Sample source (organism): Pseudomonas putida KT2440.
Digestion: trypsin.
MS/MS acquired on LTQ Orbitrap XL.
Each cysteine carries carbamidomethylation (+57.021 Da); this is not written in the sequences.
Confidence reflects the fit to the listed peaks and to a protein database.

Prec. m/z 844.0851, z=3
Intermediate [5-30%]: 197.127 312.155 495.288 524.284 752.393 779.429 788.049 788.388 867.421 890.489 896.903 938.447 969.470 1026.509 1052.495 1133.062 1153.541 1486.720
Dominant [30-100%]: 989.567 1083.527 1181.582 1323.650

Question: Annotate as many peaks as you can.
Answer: 524.284 -> y4; 752.393 -> y6; 867.421 -> y7; 938.447 -> y8; 1052.495 -> y9; 1153.541 -> y10; 1323.650 -> y12; 1486.720 -> y13; 969.470 -> y17²⁺; 1083.527 -> y19²⁺; 1133.062 -> y20²⁺; 1181.582 -> y21²⁺; 788.388 -> b15-NH3²⁺; 197.127 -> int PV; 312.155 -> int PVD

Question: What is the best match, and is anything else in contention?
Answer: PAPVDLSINHYGLTNADLDTTFR
ID confidence: very high

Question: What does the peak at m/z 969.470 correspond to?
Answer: m/z 969.470 = y17²⁺; the last 17 residues (SINHYGLTNADLDTTFR), charge 2+.

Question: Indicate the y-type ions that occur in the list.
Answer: y4, y6, y7, y8, y9, y10, y12, y13, y17, y19, y20 and y21.